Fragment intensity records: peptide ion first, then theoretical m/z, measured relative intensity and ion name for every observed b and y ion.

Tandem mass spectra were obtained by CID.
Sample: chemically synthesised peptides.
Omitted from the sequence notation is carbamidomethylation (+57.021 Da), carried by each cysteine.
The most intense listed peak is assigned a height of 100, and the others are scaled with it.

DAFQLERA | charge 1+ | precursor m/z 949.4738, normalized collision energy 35
334.140 <1%> [b3]
462.198 <2%> [b4]
488.283 <1%> [y4]
575.282 <4%> [b5]
704.325 <2%> [b6]
763.410 <9%> [y6]
834.447 <100%> [y7]
860.426 <12%> [b7]

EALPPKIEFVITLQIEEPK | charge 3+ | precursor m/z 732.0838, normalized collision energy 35
244.166 <10%> [y2]
314.171 <2%> [b3]
373.208 <24%> [y3]
428.742 <1%> [y7²⁺]
479.266 <2%> [y8²⁺]
502.251 <12%> [y4]
513.287 <2%> [b9²⁺]
535.808 <4%> [y9²⁺]
562.821 <5%> [b10²⁺]
585.342 <3%> [y10²⁺]
615.335 <10%> [y5]
619.363 <10%> [b11²⁺]
636.372 <1%> [b6]
658.877 <3%> [y11²⁺]
669.887 <9%> [b12²⁺]
723.398 <17%> [y12²⁺]
726.429 <1%> [b13²⁺]
743.393 <11%> [y6]
779.940 <2%> [y13²⁺]
790.458 <12%> [b14²⁺]
843.987 <1%> [y14²⁺]
847.000 <25%> [b15²⁺]
856.477 <8%> [y7]
878.498 <4%> [b8]
892.514 <2%> [y15²⁺]
911.522 <100%> [b16²⁺]
941.040 <9%> [y16²⁺]
957.525 <10%> [y8]
976.043 <56%> [b17²⁺]
997.582 <7%> [y17²⁺]
1024.569 <3%> [b18²⁺]
1025.567 <4%> [b9]
1033.101 <1%> [y18²⁺]
1070.609 <3%> [y9]
1124.635 <5%> [b10]
1237.719 <3%> [b11]
1451.851 <2%> [b13]

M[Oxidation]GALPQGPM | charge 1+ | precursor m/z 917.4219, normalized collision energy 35
304.133 <2%> [y3]
389.185 <2%> [b4]
529.244 <100%> [y5]
614.297 <10%> [b6]
642.328 <11%> [y6]
671.318 <17%> [b7]
713.365 <1%> [y7]
768.371 <3%> [b8]

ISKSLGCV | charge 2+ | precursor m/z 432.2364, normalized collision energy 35
201.123 <37%> [b2]
278.117 <8%> [y2]
329.218 <7%> [b3]
335.138 <25%> [y3]
373.697 <40%> [b7²⁺]
375.694 <2%> [y7²⁺]
416.250 <8%> [b4]
448.222 <3%> [y4]
529.334 <30%> [b5]
535.254 <10%> [y5]
586.356 <14%> [b6]
663.349 <100%> [y6]
746.387 <30%> [b7]
750.381 <89%> [y7]

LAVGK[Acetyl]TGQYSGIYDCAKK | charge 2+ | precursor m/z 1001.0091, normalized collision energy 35
341.218 <2%> [b4]
346.245 <3%> [y3]
506.276 <32%> [y4]
511.324 <8%> [b5]
524.277 <1%> [b10²⁺]
552.788 <2%> [b11²⁺]
602.787 <1%> [y10²⁺]
609.330 <1%> [b12²⁺]
612.372 <5%> [b6]
621.302 <17%> [y5]
669.393 <3%> [b7]
695.327 <3%> [y12²⁺]
745.851 <8%> [y13²⁺]
748.375 <1%> [b14²⁺]
784.366 <44%> [y6]
797.452 <9%> [b8]
828.390 <1%> [b15²⁺]
830.904 <8%> [y14²⁺]
859.414 <79%> [y15²⁺]
863.909 <3%> [b16²⁺]
897.450 <7%> [y7]
908.949 <100%> [y16²⁺]
927.956 <6%> [b17²⁺]
944.467 <12%> [y17²⁺]
954.471 <31%> [y8]
960.515 <13%> [b9]
1041.503 <50%> [y9]
1047.547 <4%> [b10]
1104.568 <3%> [b11]
1204.567 <37%> [y10]
1217.652 <15%> [b12]
1332.625 <9%> [y11]
1380.716 <6%> [b13]
1389.647 <49%> [y12]
1490.694 <47%> [y13]
1495.743 <14%> [b14]
1660.800 <3%> [y14]
1717.821 <6%> [y15]
1726.811 <4%> [b16]
1854.906 <2%> [b17]

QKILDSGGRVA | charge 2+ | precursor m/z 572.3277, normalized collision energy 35
257.161 <7%> [b2]
345.224 <1%> [y3]
370.245 <16%> [b3]
371.708 <2%> [b7²⁺]
402.246 <8%> [y4]
459.267 <17%> [y5]
478.270 <24%> [b9²⁺]
483.329 <20%> [b4]
508.298 <7%> [y10²⁺]
527.804 <34%> [b10²⁺]
546.299 <92%> [y6]
598.356 <41%> [b5]
661.326 <54%> [y7]
685.388 <5%> [b6]
742.409 <2%> [b7]
774.410 <74%> [y8]
799.431 <1%> [b8]
887.495 <100%> [y9]
1015.589 <62%> [y10]

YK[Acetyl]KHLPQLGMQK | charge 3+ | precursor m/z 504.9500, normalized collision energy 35
147.113 <2%> [y1]
275.171 <2%> [y2]
300.169 <2%> [b4²⁺]
334.176 <16%> [b2]
352.692 <1%> [y6²⁺]
356.711 <27%> [b5²⁺]
401.218 <100%> [y7²⁺]
405.237 <7%> [b6²⁺]
406.212 <1%> [y3]
457.760 <14%> [y8²⁺]
462.271 <3%> [b3]
463.233 <24%> [y4]
469.266 <13%> [b7²⁺]
526.289 <23%> [y9²⁺]
554.319 <7%> [b9²⁺]
576.317 <23%> [y5]
590.337 <25%> [y10²⁺]
599.330 <2%> [b4]
619.839 <18%> [b10²⁺]
675.390 <22%> [y11²⁺]
683.869 <26%> [b11²⁺]
704.376 <7%> [y6]
712.414 <51%> [b5]
801.429 <41%> [y7]
914.513 <2%> [y8]
937.525 <1%> [b7]
1051.572 <1%> [y9]

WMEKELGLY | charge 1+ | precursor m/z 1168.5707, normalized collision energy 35
447.170 <4%> [b3]
575.265 <4%> [b4]
704.307 <16%> [b5]
722.408 <6%> [y6]
817.391 <28%> [b6]
851.451 <6%> [y7]
874.413 <16%> [b7]
987.497 <100%> [b8]

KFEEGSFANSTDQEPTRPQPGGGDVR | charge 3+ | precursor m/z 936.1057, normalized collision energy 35
274.187 <10%> [y2]
405.213 <1%> [b3]
534.256 <2%> [b4]
570.299 <1%> [y11²⁺]
618.826 <8%> [y12²⁺]
657.331 <2%> [y7]
678.309 <2%> [b6]
683.347 <1%> [y13²⁺]
747.376 <24%> [y14²⁺]
804.890 <2%> [y15²⁺]
825.378 <3%> [b7]
855.414 <4%> [y16²⁺]
882.443 <6%> [y9]
896.415 <4%> [b8]
898.930 <10%> [y17²⁺]
955.951 <9%> [y18²⁺]
962.937 <1%> [b17²⁺]
991.470 <13%> [y19²⁺]
1010.458 <2%> [b9]
1011.464 <2%> [b18²⁺]
1065.004 <13%> [y20²⁺]
1075.493 <4%> [b19²⁺]
1108.520 <9%> [y21²⁺]
1137.031 <27%> [y22²⁺]
1201.552 <16%> [y23²⁺]
1266.073 <20%> [y24²⁺]
1267.065 <100%> [b24²⁺]
1313.564 <14%> [b12]
1316.599 <3%> [b25²⁺]
1339.608 <25%> [y25²⁺]
1493.745 <1%> [y14]
1570.666 <5%> [b14]
1709.820 <1%> [y16]

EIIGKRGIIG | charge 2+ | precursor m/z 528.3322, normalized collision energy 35
189.123 <9%> [y2]
243.134 <25%> [b2]
350.727 <16%> [y7²⁺]
356.218 <28%> [b3]
407.269 <91%> [y8²⁺]
413.239 <16%> [b4]
434.274 <9%> [b8²⁺]
463.811 <44%> [y9²⁺]
490.816 <16%> [b9²⁺]
515.330 <25%> [y5]
643.425 <16%> [y6]
697.436 <6%> [b6]
700.446 <100%> [y7]
754.457 <3%> [b7]
813.531 <69%> [y8]
867.541 <16%> [b8]

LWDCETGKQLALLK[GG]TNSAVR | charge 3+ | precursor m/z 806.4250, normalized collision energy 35
274.187 <4%> [y2]
300.171 <8%> [b2]
345.224 <7%> [y3]
415.198 <7%> [b3]
432.257 <14%> [y4]
445.246 <19%> [y7²⁺]
495.721 <2%> [b8²⁺]
501.788 <18%> [y8²⁺]
546.299 <36%> [y5]
558.330 <26%> [y9²⁺]
559.750 <7%> [b9²⁺]
575.228 <2%> [b4]
593.849 <10%> [y10²⁺]
616.292 <10%> [b10²⁺]
647.347 <100%> [y6]
650.391 <5%> [y11²⁺]
651.811 <33%> [b11²⁺]
704.271 <16%> [b5]
708.353 <42%> [b12²⁺]
714.420 <2%> [y12²⁺]
764.895 <6%> [b13²⁺]
778.468 <7%> [y13²⁺]
857.502 <11%> [y15²⁺]
862.340 <3%> [b7]
885.964 <17%> [b14²⁺]
889.485 <86%> [y7]
922.023 <6%> [y16²⁺]
936.488 <6%> [b15²⁺]
990.435 <8%> [b8]
993.509 <14%> [b16²⁺]
1002.569 <74%> [y8]
1037.025 <8%> [b17²⁺]
1059.552 <36%> [y18²⁺]
1072.544 <3%> [b18²⁺]
1115.653 <23%> [y9]
1118.494 <9%> [b9]
1122.078 <25%> [b19²⁺]
1152.592 <2%> [y19²⁺]
1186.690 <9%> [y10]
1231.578 <10%> [b10]
1299.774 <2%> [y11]
1302.615 <21%> [b11]
1415.699 <18%> [b12]
1427.833 <1%> [y12]
1528.783 <15%> [b13]

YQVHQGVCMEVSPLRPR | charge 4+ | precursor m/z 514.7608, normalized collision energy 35
181.124 <3%> [y4³⁺]
275.508 <4%> [y7³⁺]
292.129 <11%> [b2]
319.708 <2%> [y5²⁺]
328.661 <2%> [b5²⁺]
357.172 <2%> [b6²⁺]
362.203 <2%> [y9³⁺]
363.224 <4%> [y6²⁺]
391.198 <2%> [b3]
406.706 <9%> [b7²⁺]
412.759 <16%> [y7²⁺]
415.546 <23%> [y10³⁺]
428.273 <1%> [y3]
448.569 <3%> [y11³⁺]
477.280 <26%> [y8²⁺]
486.721 <9%> [b8²⁺]
528.257 <3%> [b4]
542.800 <48%> [y9²⁺]
552.242 <3%> [b9²⁺]
555.949 <18%> [y14³⁺]
588.971 <100%> [y15³⁺]
616.763 <3%> [b10²⁺]
622.816 <62%> [y10²⁺]
631.658 <9%> [y16³⁺]
656.315 <2%> [b5]
666.297 <3%> [b11²⁺]
672.350 <2%> [y11²⁺]
700.860 <6%> [y12²⁺]
713.337 <4%> [b6]
764.890 <10%> [y13²⁺]
812.405 <6%> [b7]

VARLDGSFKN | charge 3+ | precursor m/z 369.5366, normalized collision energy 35
133.061 <4%> [y1]
171.113 <5%> [b2]
204.616 <2%> [y3²⁺]
220.653 <2%> [b4²⁺]
248.132 <3%> [y4²⁺]
261.156 <2%> [y2]
276.642 <5%> [y5²⁺]
278.166 <12%> [b5²⁺]
306.677 <2%> [b6²⁺]
327.214 <8%> [b3]
334.156 <5%> [y6²⁺]
350.193 <4%> [b7²⁺]
390.698 <1%> [y7²⁺]
408.224 <12%> [y3]
423.727 <2%> [b8²⁺]
440.298 <3%> [b4]
468.749 <35%> [y8²⁺]
487.775 <8%> [b9²⁺]
495.256 <33%> [y4]
504.267 <100%> [y9²⁺]
552.278 <11%> [y5]
555.325 <10%> [b5]
612.346 <2%> [b6]
667.305 <1%> [y6]
699.378 <1%> [b7]
846.447 <3%> [b8]